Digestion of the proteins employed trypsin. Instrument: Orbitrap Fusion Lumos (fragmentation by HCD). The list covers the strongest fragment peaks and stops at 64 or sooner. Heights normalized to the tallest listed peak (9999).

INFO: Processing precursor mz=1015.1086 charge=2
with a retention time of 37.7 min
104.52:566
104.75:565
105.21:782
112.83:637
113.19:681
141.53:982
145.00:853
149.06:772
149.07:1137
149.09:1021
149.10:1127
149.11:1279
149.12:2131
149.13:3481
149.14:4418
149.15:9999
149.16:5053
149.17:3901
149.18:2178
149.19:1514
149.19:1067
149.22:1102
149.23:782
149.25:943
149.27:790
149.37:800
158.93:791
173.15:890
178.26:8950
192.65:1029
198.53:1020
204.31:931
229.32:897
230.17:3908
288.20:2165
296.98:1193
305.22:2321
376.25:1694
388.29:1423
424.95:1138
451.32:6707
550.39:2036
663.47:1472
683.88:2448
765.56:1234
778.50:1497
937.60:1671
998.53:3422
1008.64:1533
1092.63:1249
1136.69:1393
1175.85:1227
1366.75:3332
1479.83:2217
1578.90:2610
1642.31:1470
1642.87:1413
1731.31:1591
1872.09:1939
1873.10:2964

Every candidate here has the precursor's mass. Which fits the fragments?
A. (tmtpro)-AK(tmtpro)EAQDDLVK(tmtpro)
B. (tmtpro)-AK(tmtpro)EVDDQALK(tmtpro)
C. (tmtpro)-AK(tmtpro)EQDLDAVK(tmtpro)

The answer is (tmtpro)-AK(tmtpro)EAQDDLVK(tmtpro), option A.

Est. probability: 0.99
Fragment matches: 305.22 tag ion; 376.25 b1; 451.32 y1; 550.39 y2; 663.47 y3; 683.88 b7^2; 778.50 y4; 937.60 b3; 1008.64 b4; 1092.63 y7; 1136.69 b5; 1366.75 b7; 1479.83 b8; 1578.90 b9